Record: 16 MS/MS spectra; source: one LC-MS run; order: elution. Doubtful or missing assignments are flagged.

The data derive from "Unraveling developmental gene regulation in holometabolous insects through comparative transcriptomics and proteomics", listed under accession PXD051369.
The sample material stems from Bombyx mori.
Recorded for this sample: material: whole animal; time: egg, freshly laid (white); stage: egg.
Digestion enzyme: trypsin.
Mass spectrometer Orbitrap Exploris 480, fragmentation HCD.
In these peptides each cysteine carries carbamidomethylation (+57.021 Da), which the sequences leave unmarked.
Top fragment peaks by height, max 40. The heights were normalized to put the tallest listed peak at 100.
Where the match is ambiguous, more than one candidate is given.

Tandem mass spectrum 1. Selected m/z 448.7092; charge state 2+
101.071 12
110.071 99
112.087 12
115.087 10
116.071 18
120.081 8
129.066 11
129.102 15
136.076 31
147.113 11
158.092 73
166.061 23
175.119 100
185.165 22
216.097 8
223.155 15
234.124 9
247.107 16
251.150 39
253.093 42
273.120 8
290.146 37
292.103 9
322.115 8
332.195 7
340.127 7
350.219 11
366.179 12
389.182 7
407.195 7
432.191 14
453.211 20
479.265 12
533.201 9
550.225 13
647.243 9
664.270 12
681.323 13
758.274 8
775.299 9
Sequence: TNSDFGQK
Assignment confidence: 65%
Annotation: y1 (147.113), y3 (332.195), y4 (479.265), y6 (681.323), b2 (216.097), y1-H2O (129.102), y7-H2O^2+ (389.182), Imm-Q (101.071), Imm-F (120.081)

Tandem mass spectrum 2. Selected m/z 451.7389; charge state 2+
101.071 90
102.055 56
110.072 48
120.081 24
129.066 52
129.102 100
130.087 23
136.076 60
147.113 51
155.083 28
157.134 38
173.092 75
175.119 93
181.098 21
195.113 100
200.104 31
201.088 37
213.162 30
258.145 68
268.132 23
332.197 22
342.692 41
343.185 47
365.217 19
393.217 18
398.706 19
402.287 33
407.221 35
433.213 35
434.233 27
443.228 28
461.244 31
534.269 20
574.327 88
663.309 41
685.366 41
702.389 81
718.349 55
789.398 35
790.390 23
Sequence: AGAQIEANK with an M+1 precursor
Assignment confidence: 85%
Modified residues: none; Monoisotopic mass: 900.4665 Da; Residues whose order the peaks leave open: A1-G2, A7-N8
Annotation: y1 (147.113), y3 (332.197), y4 (461.244), y5 (574.327), y6 (702.389), b2 (129.066), b3 (200.104), y1-H2O (129.102), y1-NH3 (130.087), y4-H2O (443.228), y6-NH3 (685.366), y6-H2O^2+ (342.692), y6-NH3^2+ (343.185), y8-NH3^2+ (407.221), a2 (101.071), Imm-E (102.055)

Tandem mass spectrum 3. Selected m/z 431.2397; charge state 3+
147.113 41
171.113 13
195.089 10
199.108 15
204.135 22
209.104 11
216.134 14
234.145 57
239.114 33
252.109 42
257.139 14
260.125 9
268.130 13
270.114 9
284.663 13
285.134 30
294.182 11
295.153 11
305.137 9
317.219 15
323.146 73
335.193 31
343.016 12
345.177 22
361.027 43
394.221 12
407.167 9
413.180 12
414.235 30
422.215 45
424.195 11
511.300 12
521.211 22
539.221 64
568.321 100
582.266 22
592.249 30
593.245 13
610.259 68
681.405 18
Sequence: HFVALITEFSK
Assignment confidence: 50%
Annotation: y1 (147.113), y2 (234.145), b2 (285.134), b5 (568.321), b5^2+ (284.663), b6 (681.405), y2-H2O (216.134), a2 (257.139)
Probable second peptide in the scan: HTQGDALGGHAVK, 3+, precursor 430.89. Ions: b2 (239.114), y3 (317.219), b4 (424.195), y5 (511.300), b5 (539.221), b6 (610.259)

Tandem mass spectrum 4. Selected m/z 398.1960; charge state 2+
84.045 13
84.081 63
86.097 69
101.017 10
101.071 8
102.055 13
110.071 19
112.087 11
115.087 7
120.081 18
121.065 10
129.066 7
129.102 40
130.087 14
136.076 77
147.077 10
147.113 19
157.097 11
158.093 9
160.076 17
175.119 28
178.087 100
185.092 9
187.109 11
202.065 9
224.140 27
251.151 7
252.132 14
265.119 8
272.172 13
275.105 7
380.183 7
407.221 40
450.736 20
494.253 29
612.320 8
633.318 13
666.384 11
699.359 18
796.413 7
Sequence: unassigned

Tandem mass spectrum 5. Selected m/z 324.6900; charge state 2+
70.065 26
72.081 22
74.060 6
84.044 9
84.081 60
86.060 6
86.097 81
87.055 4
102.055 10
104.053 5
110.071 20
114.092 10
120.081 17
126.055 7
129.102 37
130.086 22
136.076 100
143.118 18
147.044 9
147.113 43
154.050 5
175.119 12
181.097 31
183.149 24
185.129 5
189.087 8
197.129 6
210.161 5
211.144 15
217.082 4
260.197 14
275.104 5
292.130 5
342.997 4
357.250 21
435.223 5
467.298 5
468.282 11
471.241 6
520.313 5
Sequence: unassigned

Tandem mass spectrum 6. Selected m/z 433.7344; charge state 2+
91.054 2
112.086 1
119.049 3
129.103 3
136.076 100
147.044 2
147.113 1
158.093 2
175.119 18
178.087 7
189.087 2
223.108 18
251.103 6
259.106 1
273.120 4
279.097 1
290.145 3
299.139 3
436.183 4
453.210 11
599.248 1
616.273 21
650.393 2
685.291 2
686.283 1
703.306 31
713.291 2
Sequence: SEDFLKK
Assignment confidence: 45%
Annotation: y1 (147.113), y5 (650.393), y1-H2O (129.103), a2 (189.087)

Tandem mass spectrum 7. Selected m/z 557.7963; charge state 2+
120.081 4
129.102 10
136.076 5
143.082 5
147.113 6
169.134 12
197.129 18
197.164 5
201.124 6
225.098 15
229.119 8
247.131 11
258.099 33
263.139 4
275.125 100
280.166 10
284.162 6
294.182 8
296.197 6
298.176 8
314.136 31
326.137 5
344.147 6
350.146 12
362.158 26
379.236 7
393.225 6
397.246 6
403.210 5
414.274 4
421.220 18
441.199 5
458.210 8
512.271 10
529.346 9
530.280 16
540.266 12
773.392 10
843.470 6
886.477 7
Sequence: VEINQVGNNK
Assignment confidence: 70%
Annotation: y1 (147.113), y7 (773.392), y8 (886.477), b2 (229.119), y1-H2O (129.102), a2 (201.124)

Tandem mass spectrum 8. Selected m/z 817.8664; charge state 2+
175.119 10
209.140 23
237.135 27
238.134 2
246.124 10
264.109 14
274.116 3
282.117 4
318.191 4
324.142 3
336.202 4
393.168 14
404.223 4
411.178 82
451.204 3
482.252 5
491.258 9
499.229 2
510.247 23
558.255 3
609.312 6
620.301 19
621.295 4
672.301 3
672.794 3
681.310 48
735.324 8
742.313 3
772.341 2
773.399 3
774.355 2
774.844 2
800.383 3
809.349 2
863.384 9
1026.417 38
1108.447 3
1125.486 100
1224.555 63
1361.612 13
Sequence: no confident match

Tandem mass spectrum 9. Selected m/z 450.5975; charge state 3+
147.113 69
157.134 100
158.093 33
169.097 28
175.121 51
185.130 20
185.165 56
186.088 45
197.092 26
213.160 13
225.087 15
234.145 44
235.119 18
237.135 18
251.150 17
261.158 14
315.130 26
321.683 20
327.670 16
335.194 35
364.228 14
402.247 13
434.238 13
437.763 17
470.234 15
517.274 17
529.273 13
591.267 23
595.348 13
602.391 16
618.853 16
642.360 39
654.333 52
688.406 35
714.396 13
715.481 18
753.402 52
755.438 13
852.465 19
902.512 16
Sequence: IKREDIFITSK
Assignment confidence: 95%
Modified residues: none; Monoisotopic mass: 1348.7715 Da; Residues whose order the peaks leave open: K2-D5
Annotation: y1 (147.113), y2 (234.145), y3 (335.194), y5 (595.348), y10^2+ (618.853), b5 (642.360), b5^2+ (321.683), b6 (755.438), b7 (902.512), int KRED (529.273)
Probable second peptide in the scan: AIANEVVHDNIR, 3+, precursor 450.91. Ions: y1 (175.121), b2 (185.130), y3 (402.247), y4 (517.274), y5 (654.333), y6 (753.402)

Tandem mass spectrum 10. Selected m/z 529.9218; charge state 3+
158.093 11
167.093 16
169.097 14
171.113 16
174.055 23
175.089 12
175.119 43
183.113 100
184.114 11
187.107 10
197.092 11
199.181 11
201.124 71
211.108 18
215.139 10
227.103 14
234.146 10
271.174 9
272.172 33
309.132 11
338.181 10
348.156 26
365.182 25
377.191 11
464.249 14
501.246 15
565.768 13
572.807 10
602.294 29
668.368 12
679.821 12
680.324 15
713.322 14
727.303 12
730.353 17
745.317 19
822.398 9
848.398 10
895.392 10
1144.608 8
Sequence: LYHDDTLQTYYR
Assignment confidence: 98%
Modified residues: none; Monoisotopic mass: 1586.7365 Da; Residues whose order the peaks leave open: L1-T6
Annotation: y1 (175.119), y2 (338.181), y3 (501.246), y4 (602.294), y5 (730.353), b6 (745.317), y1-NH3 (158.093), y5-NH3 (713.322), b6-H2O (727.303)

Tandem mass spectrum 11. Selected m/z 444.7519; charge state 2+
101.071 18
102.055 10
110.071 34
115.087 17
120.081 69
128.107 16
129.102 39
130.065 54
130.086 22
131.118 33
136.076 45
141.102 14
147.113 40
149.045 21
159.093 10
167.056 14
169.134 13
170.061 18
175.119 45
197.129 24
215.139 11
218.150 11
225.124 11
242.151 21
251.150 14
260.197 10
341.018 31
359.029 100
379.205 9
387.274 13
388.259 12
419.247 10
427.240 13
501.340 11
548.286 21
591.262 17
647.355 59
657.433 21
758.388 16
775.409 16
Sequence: LQVEIMR
Assignment confidence: 95%
Modified residues: none; Monoisotopic mass: 887.4899 Da; Residues whose order the peaks leave open: I5-M6
Annotation: y1 (175.119), y3 (419.247), y4 (548.286), y5 (647.355), y6 (775.409), b2 (242.151), y6-NH3 (758.388), y6-H2O^2+ (379.205), b2-NH3 (225.124), Imm-Q (101.071), Imm-E (102.055)

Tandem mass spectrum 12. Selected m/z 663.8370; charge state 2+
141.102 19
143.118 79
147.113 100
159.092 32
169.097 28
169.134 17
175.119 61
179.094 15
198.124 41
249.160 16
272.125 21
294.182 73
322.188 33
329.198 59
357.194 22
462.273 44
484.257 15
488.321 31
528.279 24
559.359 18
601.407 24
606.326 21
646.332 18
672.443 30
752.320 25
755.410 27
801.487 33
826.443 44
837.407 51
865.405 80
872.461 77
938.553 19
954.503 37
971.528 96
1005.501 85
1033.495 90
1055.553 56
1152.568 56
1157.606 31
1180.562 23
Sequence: DGVTQM[Oxidation]KKEFK
Assignment confidence: 70%
Annotation: y1 (147.113), y2 (294.182), y6 (826.443), y7 (954.503), y8 (1055.553), y8^2+ (528.279), y10^2+ (606.326), b3 (272.125), b9 (1033.495), b10 (1180.562), a9 (1005.501), a10 (1152.568)

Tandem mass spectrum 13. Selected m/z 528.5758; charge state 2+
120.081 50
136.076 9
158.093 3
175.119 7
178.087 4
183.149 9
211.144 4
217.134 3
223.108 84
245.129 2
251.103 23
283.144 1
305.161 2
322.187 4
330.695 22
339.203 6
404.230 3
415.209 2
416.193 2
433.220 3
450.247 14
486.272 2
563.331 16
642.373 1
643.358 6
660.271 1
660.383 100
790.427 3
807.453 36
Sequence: no reliable match

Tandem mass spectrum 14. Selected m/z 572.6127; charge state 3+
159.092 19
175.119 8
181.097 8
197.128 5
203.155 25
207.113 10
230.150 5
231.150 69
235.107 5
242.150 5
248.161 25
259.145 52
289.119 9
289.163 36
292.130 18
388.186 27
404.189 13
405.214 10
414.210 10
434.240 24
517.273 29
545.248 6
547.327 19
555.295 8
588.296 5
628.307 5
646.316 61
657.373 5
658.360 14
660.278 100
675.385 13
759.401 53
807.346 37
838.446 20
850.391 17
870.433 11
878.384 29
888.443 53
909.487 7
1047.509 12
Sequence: no reliable match

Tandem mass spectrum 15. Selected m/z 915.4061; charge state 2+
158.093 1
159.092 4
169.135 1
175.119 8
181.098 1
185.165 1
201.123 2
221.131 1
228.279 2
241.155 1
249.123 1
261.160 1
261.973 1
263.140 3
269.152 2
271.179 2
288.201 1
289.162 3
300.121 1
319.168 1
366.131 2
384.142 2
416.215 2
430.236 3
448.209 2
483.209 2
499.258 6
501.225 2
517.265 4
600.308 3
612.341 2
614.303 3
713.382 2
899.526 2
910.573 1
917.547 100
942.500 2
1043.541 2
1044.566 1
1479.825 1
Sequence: unknown

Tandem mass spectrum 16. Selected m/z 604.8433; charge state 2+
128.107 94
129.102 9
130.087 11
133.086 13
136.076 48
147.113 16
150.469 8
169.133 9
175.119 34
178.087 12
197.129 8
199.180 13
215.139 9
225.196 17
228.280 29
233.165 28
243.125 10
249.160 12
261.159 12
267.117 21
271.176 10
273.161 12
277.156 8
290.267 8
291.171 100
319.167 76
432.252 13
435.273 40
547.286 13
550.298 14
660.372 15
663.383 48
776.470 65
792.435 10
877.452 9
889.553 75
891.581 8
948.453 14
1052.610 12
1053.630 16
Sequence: unassigned